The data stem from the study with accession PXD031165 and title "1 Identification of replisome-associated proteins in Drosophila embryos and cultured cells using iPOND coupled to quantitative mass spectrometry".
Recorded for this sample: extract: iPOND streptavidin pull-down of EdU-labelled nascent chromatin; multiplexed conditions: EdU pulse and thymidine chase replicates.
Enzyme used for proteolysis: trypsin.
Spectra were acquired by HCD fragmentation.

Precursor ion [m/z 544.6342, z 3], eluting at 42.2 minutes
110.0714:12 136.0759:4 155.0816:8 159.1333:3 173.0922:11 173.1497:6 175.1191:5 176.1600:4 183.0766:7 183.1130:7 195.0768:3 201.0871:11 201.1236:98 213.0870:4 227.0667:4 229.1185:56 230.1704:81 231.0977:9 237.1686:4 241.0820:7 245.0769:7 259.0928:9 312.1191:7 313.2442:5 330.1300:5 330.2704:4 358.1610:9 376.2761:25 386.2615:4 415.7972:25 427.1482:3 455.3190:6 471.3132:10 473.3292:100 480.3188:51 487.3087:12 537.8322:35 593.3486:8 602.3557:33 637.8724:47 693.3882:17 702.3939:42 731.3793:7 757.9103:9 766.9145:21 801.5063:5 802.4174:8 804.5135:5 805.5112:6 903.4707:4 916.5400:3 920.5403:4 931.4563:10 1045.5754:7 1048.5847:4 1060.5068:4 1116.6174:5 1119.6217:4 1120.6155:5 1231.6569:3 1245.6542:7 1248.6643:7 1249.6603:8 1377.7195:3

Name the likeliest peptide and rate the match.
VEEAEDEK[+229.1629]PK[+229.1629]
Posterior probability: 0.99

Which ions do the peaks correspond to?
internal EA-28	173.0922
internal EA-18	183.0766
internal EA	201.0871
a(2)	201.1236
internal ED-18	227.0667
b(2)	229.1185
intact tag	230.1704
internal EE-28	231.0977
y(2)(2+)	237.1686
internal EE-18	241.0820
internal ED	245.0769
internal EE	259.0928
internal EEA-18	312.1191
internal EEA	330.1300
b(3)	358.1610
y(1)	376.2761
y(3)(2+)	415.7972
y(2)-18	455.3190
y(4)-18(2+)	471.3132
y(2)	473.3292
y(4)(2+)	480.3188
internal EK[+229.1629]	487.3087
y(5)(2+)	537.8322
y(6)-18(2+)	593.3486
y(6)(2+)	602.3557
y(7)(2+)	637.8724
y(8)-18(2+)	693.3882
y(8)(2+)	702.3939
internal EDEK[+229.1629]	731.3793
y(9)-18(2+)	757.9103
y(9)(2+)	766.9145

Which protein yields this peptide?
Heat shock protein 83 (Gp93, Q9VAY2), residues 313 to 322.

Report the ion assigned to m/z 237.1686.
That peak, m/z 237.1686, is y(2)(2+): the last 2 residues (PK), charge 2+.

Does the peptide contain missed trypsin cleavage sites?
None.